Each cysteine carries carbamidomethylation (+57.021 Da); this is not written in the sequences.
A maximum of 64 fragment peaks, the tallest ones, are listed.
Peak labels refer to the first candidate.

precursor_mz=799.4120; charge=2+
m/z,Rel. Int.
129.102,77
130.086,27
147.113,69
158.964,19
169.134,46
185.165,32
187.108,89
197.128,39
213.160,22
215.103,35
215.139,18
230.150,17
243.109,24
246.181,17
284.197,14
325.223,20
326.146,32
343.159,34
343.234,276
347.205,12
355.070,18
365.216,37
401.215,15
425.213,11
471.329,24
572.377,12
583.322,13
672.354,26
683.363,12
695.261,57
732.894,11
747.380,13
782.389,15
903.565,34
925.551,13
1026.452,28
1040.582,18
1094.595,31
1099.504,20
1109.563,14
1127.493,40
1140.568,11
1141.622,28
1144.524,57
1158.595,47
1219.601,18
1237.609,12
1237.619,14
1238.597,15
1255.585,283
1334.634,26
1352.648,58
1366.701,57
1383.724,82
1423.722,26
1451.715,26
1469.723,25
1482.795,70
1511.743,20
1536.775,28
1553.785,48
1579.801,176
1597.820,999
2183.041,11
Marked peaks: {"147.113": "y1 +K", "246.181": "y2 +V", "343.234": "y3 +P", "471.329": "y4 +K", "572.377": "y5 +T", "903.565": "y8 +FAL", "1040.582": "y9 +D[Cation:Na]", "1141.622": "y10 +T", "1383.724": "y12 +QN", "1482.795": "y13 +V", "215.103": "b2 +DV", "343.159": "b3 +Q", "695.261": "b6 +NTD[Cation:Na]", "1026.452": "b9 +FAL", "1127.493": "b10 +T", "1255.585": "b11 +K", "1352.648": "b12 +P", "1451.715": "b13 +V", "129.102": "y1-H2O", "130.086": "y1-NH3", "325.223": "y3-H2O", "1366.701": "y12-NH3", "683.363": "y12-H2O²⁺", "732.894": "y13-H2O²⁺", "1334.634": "b12-H2O", "187.108": "a2", "1099.504": "a10", "1423.722": "a13", "1597.820": "parent", "169.134": "PV-CO internal", "197.128": "PV internal", "215.139": "LT internal", "230.150": "TK internal", "243.109": "QN internal"}
Likeliest peptide: DVQNTDFALTKPVK, carrying a sodium ion in place of a proton (+21.982 Da) at an undetermined site [90%]
Observed mass: 1596.809 Da

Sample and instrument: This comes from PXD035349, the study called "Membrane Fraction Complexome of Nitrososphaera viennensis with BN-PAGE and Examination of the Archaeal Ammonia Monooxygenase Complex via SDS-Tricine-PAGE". Species sampled: Nitrososphaera viennensis EN76. Sample conditions: strain: EN76; material: membrane fraction; medium: freshwater medium with ammonium chloride and pyruvate; setting: continuous bioreactor culture; extract: n-dodecyl-beta-D-maltoside solubilised membrane proteins, gel bands. Peptides were produced with trypsin as the protease. Note that the instrument was Q Exactive HF. Fragments with a clear isotope pattern were recalculated as singly charged ions.